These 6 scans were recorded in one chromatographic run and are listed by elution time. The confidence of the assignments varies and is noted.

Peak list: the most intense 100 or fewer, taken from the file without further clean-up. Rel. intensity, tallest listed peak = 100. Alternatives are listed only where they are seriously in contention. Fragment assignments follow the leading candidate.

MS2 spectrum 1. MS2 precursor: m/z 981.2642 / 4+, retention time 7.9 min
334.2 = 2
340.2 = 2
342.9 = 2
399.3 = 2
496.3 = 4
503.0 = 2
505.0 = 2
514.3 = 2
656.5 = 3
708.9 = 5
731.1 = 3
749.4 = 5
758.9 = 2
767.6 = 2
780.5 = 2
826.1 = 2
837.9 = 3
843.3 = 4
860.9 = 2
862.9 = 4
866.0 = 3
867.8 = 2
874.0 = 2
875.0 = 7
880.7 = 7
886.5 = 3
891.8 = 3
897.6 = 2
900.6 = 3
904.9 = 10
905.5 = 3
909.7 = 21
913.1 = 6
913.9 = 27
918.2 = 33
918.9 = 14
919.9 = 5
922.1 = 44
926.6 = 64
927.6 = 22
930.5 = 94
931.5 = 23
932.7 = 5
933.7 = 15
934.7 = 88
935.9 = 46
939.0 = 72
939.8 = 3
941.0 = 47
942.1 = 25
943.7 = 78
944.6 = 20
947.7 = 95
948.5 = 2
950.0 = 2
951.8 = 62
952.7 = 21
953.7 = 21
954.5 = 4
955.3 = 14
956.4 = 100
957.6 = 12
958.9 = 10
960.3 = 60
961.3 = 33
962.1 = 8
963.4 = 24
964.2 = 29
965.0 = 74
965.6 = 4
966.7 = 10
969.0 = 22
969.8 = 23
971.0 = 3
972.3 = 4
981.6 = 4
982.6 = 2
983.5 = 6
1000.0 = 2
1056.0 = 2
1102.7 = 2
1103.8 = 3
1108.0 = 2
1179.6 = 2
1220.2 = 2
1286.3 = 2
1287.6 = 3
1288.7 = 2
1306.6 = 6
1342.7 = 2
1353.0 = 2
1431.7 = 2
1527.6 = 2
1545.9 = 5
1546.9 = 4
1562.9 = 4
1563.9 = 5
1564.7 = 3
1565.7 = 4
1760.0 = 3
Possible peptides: no peptide assigned
Observed mass: 3921.028 Da

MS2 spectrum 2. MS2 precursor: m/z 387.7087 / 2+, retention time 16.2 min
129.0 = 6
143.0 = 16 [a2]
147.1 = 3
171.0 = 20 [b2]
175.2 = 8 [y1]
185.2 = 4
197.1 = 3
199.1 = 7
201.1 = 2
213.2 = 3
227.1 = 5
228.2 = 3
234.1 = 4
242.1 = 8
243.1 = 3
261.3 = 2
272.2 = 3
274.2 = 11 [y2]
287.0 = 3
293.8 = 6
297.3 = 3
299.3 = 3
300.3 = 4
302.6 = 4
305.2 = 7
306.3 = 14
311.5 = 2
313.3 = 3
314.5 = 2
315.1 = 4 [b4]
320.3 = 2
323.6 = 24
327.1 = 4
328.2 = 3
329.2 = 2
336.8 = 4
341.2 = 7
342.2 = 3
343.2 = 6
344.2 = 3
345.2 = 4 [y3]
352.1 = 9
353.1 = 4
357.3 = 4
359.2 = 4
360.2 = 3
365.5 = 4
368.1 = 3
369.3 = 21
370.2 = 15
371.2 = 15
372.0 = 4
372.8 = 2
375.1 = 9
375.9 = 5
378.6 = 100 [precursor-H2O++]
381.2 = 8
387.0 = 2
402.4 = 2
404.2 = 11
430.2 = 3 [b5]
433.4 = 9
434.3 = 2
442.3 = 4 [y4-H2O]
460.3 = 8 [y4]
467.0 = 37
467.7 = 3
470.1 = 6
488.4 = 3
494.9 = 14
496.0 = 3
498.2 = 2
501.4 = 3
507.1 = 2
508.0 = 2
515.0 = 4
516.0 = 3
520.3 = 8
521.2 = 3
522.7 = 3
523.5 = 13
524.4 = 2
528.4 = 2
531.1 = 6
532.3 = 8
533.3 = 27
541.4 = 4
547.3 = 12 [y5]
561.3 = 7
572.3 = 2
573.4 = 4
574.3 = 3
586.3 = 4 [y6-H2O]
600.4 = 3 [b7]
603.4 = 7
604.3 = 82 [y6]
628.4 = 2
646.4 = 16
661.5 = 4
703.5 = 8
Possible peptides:
1) GLGSDAVR (95%)
Modifications: none; Matched intensity: 35%; Cleavages seen: 6 of 7; Observed mass: 773.403 Da

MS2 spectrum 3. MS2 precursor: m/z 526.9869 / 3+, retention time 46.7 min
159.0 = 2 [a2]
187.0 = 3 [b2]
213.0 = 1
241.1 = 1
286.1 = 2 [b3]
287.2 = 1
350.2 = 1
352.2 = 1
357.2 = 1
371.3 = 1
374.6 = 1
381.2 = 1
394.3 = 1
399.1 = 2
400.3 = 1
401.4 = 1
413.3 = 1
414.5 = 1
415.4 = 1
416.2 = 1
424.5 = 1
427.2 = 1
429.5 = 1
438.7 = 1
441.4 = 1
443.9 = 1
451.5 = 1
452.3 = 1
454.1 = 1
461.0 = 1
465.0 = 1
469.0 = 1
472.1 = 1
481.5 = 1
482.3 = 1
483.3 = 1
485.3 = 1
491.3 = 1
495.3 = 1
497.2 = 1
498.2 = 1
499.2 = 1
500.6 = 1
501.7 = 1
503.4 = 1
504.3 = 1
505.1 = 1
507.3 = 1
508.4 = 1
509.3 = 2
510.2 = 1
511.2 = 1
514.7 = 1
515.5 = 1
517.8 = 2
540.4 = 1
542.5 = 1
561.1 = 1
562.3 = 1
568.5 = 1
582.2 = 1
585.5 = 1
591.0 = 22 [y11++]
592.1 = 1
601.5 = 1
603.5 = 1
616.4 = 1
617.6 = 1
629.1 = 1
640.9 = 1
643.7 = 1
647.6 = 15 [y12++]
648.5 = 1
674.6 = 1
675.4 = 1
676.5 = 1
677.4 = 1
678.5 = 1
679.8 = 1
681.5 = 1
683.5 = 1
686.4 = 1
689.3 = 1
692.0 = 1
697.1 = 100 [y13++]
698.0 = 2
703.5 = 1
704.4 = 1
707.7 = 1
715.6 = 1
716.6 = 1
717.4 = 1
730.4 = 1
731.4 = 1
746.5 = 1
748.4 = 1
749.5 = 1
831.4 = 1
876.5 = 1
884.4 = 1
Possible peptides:
1) SVVLPGEALEVKPIK (60%)
Observed mass: 1577.939 Da

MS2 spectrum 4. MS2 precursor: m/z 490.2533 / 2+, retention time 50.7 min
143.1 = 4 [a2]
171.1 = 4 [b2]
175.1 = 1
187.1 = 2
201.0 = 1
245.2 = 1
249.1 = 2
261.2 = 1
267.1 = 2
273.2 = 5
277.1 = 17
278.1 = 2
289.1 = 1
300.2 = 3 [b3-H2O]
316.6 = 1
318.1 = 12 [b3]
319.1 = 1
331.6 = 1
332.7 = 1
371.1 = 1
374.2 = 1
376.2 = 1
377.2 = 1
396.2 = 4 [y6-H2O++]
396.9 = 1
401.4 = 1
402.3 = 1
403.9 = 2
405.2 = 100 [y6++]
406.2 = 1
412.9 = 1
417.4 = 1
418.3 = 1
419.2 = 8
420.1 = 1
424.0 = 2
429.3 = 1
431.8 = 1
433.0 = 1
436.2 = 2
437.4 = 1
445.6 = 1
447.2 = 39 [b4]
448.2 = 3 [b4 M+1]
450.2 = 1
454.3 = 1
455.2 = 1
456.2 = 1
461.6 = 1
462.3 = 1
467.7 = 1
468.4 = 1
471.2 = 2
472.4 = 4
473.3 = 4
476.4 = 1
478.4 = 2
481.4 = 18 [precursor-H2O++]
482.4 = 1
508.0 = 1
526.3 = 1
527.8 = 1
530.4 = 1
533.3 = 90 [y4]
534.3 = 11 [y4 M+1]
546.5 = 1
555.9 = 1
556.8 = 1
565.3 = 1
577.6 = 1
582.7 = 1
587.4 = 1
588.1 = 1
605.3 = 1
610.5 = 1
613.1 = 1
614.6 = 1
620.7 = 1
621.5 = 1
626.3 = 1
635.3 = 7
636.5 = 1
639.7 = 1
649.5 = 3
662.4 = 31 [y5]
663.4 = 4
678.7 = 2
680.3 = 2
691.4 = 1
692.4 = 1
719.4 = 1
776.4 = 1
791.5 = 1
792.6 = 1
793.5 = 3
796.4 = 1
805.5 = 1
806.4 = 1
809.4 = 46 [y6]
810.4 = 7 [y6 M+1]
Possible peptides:
1) GIFEPFNR (95%)
Modifications: none; Matched intensity: 74%; Cleavages seen: 3 of 7; Observed mass: 978.492 Da

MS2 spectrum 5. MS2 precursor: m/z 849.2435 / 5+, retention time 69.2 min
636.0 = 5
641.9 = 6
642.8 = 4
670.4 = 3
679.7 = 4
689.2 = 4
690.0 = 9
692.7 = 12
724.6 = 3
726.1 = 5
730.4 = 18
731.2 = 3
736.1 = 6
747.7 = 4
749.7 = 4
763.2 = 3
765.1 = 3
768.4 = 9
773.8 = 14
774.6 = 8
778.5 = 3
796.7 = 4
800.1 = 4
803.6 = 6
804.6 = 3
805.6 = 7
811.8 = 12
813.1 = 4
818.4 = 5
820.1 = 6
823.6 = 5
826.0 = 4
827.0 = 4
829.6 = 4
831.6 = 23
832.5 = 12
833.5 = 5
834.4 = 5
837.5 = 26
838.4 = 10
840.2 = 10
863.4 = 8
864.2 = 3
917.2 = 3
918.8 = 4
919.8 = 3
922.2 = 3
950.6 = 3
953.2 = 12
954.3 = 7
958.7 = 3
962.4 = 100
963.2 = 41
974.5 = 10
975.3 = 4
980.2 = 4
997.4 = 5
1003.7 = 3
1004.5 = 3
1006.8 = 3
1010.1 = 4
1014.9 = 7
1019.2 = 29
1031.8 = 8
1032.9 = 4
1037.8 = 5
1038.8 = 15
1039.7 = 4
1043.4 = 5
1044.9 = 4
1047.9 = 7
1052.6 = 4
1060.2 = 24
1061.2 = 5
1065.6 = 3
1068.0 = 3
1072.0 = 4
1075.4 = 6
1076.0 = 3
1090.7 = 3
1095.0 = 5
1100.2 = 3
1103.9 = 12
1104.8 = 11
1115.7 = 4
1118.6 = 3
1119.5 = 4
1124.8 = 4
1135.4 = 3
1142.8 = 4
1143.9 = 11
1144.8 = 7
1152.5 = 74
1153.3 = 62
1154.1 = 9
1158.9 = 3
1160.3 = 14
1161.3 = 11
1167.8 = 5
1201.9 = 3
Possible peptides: unidentified
Observed mass: 4241.181 Da

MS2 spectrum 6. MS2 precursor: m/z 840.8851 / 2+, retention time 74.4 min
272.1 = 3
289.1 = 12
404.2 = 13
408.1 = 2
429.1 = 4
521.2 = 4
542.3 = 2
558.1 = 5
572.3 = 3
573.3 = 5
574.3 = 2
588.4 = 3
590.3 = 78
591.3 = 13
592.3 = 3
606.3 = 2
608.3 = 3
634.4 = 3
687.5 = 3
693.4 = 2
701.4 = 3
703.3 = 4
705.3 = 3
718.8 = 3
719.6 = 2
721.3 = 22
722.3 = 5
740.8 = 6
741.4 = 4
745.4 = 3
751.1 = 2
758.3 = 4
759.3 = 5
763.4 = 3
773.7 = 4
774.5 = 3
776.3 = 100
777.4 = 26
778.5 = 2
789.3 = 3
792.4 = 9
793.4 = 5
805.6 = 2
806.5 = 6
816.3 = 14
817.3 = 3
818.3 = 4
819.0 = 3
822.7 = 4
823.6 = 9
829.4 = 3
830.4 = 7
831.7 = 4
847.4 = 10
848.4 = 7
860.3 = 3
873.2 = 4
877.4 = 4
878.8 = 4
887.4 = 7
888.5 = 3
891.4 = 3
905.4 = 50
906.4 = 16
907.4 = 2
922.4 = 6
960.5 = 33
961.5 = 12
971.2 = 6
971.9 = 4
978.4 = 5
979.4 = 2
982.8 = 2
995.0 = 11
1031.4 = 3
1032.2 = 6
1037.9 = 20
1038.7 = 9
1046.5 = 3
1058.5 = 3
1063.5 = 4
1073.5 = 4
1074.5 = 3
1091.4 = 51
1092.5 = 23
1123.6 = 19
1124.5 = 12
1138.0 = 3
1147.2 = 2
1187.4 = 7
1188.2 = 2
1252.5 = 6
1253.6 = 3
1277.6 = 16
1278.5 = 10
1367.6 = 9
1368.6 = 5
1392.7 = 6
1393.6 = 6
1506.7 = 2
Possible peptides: no reliable match
Observed mass: 1679.756 Da

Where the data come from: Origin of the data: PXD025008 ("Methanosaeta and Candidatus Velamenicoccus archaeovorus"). Sample details: run type: fraction series; organism: Methanosaeta and Candidatus Velamenicoccus archaeovorus (enrichment culture); material: cells; medium: methanogenic medium with limonene as carbon source; extract: 10 000 S pellet (10kS cells); fraction: gel slice 02. Proteins were subjected to digestion with trypsin. Spectra from LTQ Orbitrap Velos, fragmentation method CID. Expect fragment mass errors of up to 0.5 m/z.